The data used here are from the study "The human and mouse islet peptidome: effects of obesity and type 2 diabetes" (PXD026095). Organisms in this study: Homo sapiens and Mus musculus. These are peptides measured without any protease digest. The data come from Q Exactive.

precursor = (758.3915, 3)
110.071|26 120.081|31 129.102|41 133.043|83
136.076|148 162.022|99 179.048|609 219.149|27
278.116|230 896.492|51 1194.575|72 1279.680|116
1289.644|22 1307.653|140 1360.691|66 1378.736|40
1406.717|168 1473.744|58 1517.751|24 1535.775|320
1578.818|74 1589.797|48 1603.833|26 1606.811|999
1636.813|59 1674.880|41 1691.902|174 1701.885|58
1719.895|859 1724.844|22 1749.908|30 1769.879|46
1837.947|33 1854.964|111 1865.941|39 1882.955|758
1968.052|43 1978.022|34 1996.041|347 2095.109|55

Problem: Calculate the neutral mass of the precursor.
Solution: Subtract 1.00728 from the m/z and multiply the result by 3: 2272.153 Da.

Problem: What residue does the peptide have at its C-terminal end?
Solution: C = cysteine.

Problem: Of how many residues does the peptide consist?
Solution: The peptide has 19 residues.

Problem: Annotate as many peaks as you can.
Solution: Imm-H at 110.071, Imm-F at 120.081, Imm-C(cam) at 133.043, Imm-Y at 136.076, y1 at 179.048, a2 at 219.149, y2 at 278.116, b10 at 1194.575, b11-H2O at 1289.644, b11 at 1307.653, y12 at 1360.691, b13-H2O at 1517.751, b13 at 1535.775, a14 at 1578.818, b14-NH3 at 1589.797, b14 at 1606.811, a15 at 1691.902, b15-H2O at 1701.885, b15 at 1719.895, a16 at 1854.964, b16-NH3 at 1865.941, b16 at 1882.955, a17 at 1968.052, b17-H2O at 1978.022, b17 at 1996.041, b18 at 2095.109

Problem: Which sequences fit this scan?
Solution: FVKQHLC(cam)GSHLVEALYLVC(cam)
Confidence in the match: 0.99

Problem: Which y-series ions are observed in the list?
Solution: y1, y2 and y12.

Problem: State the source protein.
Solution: Insulin-2 (Ins2, P01326, Mus musculus), residues 25 to 43.

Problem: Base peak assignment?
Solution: That peak, m/z 1606.811, is b14: the first 14 residues (FVKQHLCGSHLVEA), charge 1+.